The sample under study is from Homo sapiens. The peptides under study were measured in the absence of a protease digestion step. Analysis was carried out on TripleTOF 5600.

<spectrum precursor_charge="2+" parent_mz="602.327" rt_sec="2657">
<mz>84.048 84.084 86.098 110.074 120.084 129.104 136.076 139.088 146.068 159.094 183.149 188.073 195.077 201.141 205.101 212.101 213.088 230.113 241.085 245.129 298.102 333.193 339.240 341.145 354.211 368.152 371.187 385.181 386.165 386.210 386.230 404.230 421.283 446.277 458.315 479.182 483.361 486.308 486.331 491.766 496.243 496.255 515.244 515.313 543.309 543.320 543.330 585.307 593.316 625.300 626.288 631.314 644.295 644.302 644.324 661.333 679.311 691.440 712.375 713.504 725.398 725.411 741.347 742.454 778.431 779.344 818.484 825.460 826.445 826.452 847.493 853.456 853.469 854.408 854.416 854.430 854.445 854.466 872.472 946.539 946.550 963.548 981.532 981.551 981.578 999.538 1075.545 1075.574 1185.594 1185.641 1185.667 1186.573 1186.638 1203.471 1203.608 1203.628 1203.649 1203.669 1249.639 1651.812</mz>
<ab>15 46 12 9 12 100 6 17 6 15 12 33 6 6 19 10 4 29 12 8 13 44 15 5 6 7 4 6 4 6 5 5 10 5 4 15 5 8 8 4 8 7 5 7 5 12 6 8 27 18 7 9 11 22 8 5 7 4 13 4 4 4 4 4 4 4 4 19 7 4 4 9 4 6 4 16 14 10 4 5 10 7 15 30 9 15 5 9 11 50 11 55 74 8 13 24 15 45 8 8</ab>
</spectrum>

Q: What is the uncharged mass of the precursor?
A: 1202.639 Da = 2 × (m/z − 1.00728).

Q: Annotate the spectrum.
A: 205.101 y1; 333.193 y2; 446.277 y3; 543.330 y4; 818.484 y6; 946.550 y8; 386.165 b4; 661.333 b6; 241.085 b2-NH3; 298.102 b3-NH3; 368.152 b4-H2O; 496.255 b5-H2O; 644.302 b6-NH3; 741.347 b7-NH3; 371.187 b7-NH3++; 853.456 b8-H2O; 854.445 b8-NH3; 981.551 b9-H2O; 491.766 b9-NH3++; 230.113 a2; 593.316 precursor-H2O++; 1203.649 precursor; 339.240 internal PIK; 404.230 internal GAKF; 486.308 internal KFPI; 86.098 imm(L/I); 159.094 imm(W)

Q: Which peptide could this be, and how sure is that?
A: QEGAKFPIKW
Confidence: high, 99%

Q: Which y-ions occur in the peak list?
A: y1, y2, y3, y4, y6 and y8.